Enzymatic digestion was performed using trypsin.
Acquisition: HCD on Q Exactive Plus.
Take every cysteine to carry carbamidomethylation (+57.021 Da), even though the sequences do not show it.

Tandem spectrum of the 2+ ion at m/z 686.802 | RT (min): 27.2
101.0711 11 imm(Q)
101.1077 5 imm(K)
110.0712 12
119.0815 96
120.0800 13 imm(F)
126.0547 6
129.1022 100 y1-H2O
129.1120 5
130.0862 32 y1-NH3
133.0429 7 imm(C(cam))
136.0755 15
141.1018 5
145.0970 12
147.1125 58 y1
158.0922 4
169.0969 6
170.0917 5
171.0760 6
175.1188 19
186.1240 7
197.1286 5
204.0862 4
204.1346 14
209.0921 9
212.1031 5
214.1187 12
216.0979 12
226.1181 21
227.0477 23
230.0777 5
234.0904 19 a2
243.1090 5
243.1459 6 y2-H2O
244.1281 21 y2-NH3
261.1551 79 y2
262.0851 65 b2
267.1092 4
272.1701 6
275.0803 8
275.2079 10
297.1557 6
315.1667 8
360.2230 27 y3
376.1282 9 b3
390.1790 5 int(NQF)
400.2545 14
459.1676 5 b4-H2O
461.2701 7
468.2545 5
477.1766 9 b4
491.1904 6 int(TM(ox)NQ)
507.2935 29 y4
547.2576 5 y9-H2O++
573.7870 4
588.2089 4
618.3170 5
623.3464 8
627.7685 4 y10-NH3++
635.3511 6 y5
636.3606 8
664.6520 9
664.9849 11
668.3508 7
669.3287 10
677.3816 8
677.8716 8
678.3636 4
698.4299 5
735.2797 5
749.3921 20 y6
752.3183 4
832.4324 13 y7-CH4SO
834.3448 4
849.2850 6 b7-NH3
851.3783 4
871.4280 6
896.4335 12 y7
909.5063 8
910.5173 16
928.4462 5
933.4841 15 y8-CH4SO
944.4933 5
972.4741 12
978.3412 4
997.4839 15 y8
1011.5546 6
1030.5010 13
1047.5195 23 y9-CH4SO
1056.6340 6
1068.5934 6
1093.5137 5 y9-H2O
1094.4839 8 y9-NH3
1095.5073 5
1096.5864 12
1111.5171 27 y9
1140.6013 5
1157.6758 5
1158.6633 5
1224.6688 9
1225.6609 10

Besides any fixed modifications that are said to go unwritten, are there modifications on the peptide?
Yes. Reportable: oxidation on M5.

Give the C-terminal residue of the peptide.
Lysine, i.e. K.

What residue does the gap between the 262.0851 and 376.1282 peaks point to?
Difference 114.0431, in line with asparagine (N) (residue mass 114.0429).

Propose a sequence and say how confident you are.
{"TCNTM(ox)NQFVNK": "confident"}

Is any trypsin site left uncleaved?
Zero.

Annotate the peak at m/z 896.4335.
At m/z 896.4335 the ion is y7, which denotes the last 7 residues (MNQFVNK), charge 1+.